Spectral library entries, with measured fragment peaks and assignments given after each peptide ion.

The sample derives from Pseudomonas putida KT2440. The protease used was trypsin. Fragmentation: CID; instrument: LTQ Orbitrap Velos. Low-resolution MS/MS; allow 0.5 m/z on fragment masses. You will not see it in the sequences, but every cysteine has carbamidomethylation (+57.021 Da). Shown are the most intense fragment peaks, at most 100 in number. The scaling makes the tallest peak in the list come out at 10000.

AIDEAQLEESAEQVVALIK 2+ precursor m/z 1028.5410
444.37[5679] = y4+
557.25[1764]
561.31[1838]
614.38[2024]
628.31[2549] = b6+
697.94[4531]
729.46[1696]
741.47[2301] = b7+
748.23[3015]
757.59[1869]
759.31[2284]
762.10[2373]
770.61[1906] = y7+
773.71[2898]
785.34[1868]
807.05[3142]
811.70[2952]
820.47[2952]
821.46[1776]
826.64[1844]
841.63[2981]
842.67[5737]
849.06[2632]
853.60[1799] = b8-NH3+
862.02[3267]
870.35[5684] = b8+
871.33[4399]
875.76[2037]
881.51[3198]
883.59[1750]
893.79[3098]
899.46[7041] = y8+
902.63[1726]
907.23[2749]
911.64[4065]
932.19[2178]
933.67[1786]
947.21[2705]
947.84[1937]
949.06[1959]
955.63[5137]
956.44[1860]
963.43[2028]
967.51[2466]
970.55[8047] = y9+
971.62[7300]
973.77[2991]
974.62[1797]
975.36[2842]
982.46[2009] = b9-NH3+
983.61[1759]
985.10[2209]
987.61[2673]
988.54[3574]
990.20[2861]
992.21[10000]
993.33[4497]
994.30[2690]
996.92[2947]
999.29[6826] = b9+
1000.30[2020] = b9+ M+1
1002.18[2573]
1057.64[7632] = y10+
1058.80[3494] = y10+ M+1
1086.57[2241] = b10+
1101.47[1869]
1111.33[2148]
1112.27[1715]
1130.62[2671]
1131.86[1949]
1157.54[2327] = b11+
1168.44[3914]
1169.54[2101]
1170.71[1782]
1184.50[2245]
1186.73[9448] = y11+
1187.72[5220] = y11+ M+1
1191.52[1826]
1196.85[2421]
1217.63[2378]
1266.07[3003]
1268.64[1788] = b12-H2O+
1298.71[2178] = y12-NH3+
1315.75[9980] = y12+
1316.81[6440] = y12+ M+1
1394.74[3892]
1410.82[2551] = y13-H2O+
1414.73[2334] = b13+
1428.83[3804] = y13+
1429.88[2157] = y13+ M+1
1557.05[2258] = y14+
1561.97[2725]
1584.83[1882]
1612.97[6416] = b15+
1613.95[3518] = b15+ M+1
1680.89[2404]
1681.87[2363]
1798.11[2546]
1910.12[1868] = b18+
1911.10[2515] = b18+ M+1
Estimated probability: 99%

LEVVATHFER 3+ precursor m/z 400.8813
143.27[110]
171.34[198]
175.30[385] = y1+
185.33[136]
186.35[176]
197.32[150]
199.31[226]
201.35[153]
214.53[154]
215.37[1125] = a2+
216.36[131]
229.37[135]
242.57[123]
243.37[1368] = b2+
244.34[217]
252.63[137]
253.47[256]
258.38[165]
270.44[182]
276.42[197]
286.74[193]
287.45[114]
288.47[377]
294.98[429]
298.44[113]
299.71[136]
303.49[116]
304.46[141]
324.42[104]
327.30[172]
335.78[276]
336.59[217]
340.48[104]
341.45[188]
342.40[301] = b3+
343.42[144]
345.54[356] = y5++
349.64[152]
351.49[142]
353.53[185]
354.37[208]
355.40[219]
356.52[179]
357.48[167]
358.49[106]
364.43[186]
365.42[303]
366.43[393]
369.66[111]
370.50[189]
371.62[205]
372.52[154]
373.53[159]
374.56[124]
421.51[190]
430.38[1238] = y7++
431.00[643]
448.45[147]
451.40[251] = y3+
462.57[116]
463.51[164]
464.48[110]
471.01[446]
472.90[124]
478.44[404]
480.12[10000] = y8++
480.98[417]
487.34[117]
498.40[183]
499.48[105]
503.32[160]
504.34[304]
505.30[174]
508.66[347]
509.40[199]
512.43[119]
514.37[158]
515.33[142]
529.30[179]
535.47[942] = y9-H2O++
536.43[109]
537.41[144]
544.46[1426] = y9++
545.32[185]
558.39[151]
559.35[112]
565.43[203]
572.35[285]
573.36[113]
587.42[327]
588.35[260]
598.38[135]
603.36[244]
612.34[521]
613.36[176]
689.37[165]
697.47[128]
723.34[119]
760.41[467] = y6+
761.39[155] = y6+ M+1
Estimated probability: 99%

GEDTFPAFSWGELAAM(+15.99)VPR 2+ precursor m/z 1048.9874
403.33[538] = b4+
470.28[604]
515.23[680]
525.31[1016]
532.22[1385] = b5-H2O+
589.35[2238] = y5+
590.35[891] = y5+ M+1
591.26[525]
596.41[1118]
617.28[733]
625.40[539]
660.46[2207] = y6+
661.43[993] = y6+ M+1
692.50[722]
699.39[516]
704.11[558]
724.83[497]
725.84[536]
765.47[1041] = y14-H2O++
773.45[1508] = y7+
774.63[6152] = y14++
775.44[1183]
788.47[578]
805.07[555]
806.14[513]
820.48[482]
831.52[755]
832.34[565]
838.52[790]
839.54[707]
847.73[3203] = y15++
848.59[1749]
851.65[546]
865.53[1203] = b8+
889.73[688]
895.61[665]
896.65[730]
898.59[939] = y16++
899.54[552]
902.53[1226] = y8+
903.58[646] = y8+ M+1
916.47[703]
918.53[483]
934.59[1236]
935.40[523]
938.44[563]
947.26[484]
952.48[918] = b9+
958.55[575]
959.50[5342] = y9+
960.55[3059] = y9+ M+1
961.54[949]
971.54[529]
977.65[512]
987.40[840]
988.53[690]
991.09[875]
996.81[549]
997.73[484]
1004.19[583]
1005.12[706]
1008.53[680]
1009.65[520]
1012.80[1057]
1013.64[1053]
1017.29[1700]
1018.36[515]
1019.50[558]
1021.40[795]
1104.74[499]
1120.55[574] = b10-H2O+
1121.45[665]
1138.64[828] = b10+
1145.60[2957] = y10+
1146.61[1731] = y10+ M+1
1147.64[777]
1168.59[625]
1177.65[890] = b11-H2O+
1210.49[486]
1228.27[606]
1232.62[5312] = y11+
1233.66[4121] = y11+ M+1
1234.56[1305]
1247.06[600]
1247.76[1151]
1324.34[791]
1379.76[1350] = y12+
1380.72[1143] = y12+ M+1
1381.67[600]
1419.65[715] = b13-H2O+
1420.65[513] = b13-H2O+ M+1
1450.87[573] = y13+
1490.73[663] = b14-H2O+
1508.71[797] = b14+
1509.64[492] = b14+ M+1
1547.82[10000] = y14+
1548.83[7510] = y14+ M+1
1549.76[2598]
1825.96[995] = b17+
1826.99[753] = b17+ M+1
Estimated probability: 99%

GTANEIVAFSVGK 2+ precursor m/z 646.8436
303.36[740] = y3+
361.34[334]
390.38[894] = y4+
443.36[357]
456.29[498] = b5-NH3+
503.29[354]
504.28[352]
516.29[333]
517.42[370]
523.40[330]
530.24[600]
532.49[315]
537.30[1157] = y5+
538.36[429] = y5+ M+1
540.40[286]
544.15[312]
547.31[298]
550.22[291]
551.25[444]
553.48[392]
555.23[454]
558.40[417]
559.34[321]
560.34[465]
561.43[435]
567.56[312]
568.40[518]
569.32[701] = b6-NH3+
570.42[366]
572.29[317]
573.34[570]
576.30[346]
579.62[284]
581.46[336]
583.36[474]
584.37[421]
585.40[397]
586.39[475] = b6+
587.36[373]
589.65[10000]
591.14[348]
592.39[378]
593.48[509]
594.48[884]
596.37[603]
597.46[352]
598.45[416]
599.36[280]
601.15[809]
602.27[630]
603.24[700]
604.04[276]
604.65[274]
605.64[414]
606.45[296]
608.37[1406] = y6+
609.49[733] = y6+ M+1
610.37[762]
611.37[1454]
612.17[1202]
613.36[373]
614.59[352]
615.63[523]
616.47[773]
617.52[410]
618.38[495]
619.30[475]
620.29[880]
621.11[516]
668.36[317] = b7-NH3+
707.44[2227] = y7+
708.46[771] = y7+ M+1
717.42[294]
718.38[341]
730.35[293]
731.52[283]
736.49[285]
738.52[316]
755.45[297]
756.46[306] = b8+
765.40[599]
776.05[291]
789.65[277]
790.76[477]
791.47[931]
794.79[752]
806.48[328]
810.57[382]
820.44[1385] = y8+
821.55[696] = y8+ M+1
863.68[288]
877.41[382]
879.47[378]
883.74[876]
884.57[324]
894.45[359]
903.40[597] = b9+
904.46[279] = b9+ M+1
949.49[306] = y9+
1077.46[286]
Estimated probability: 99%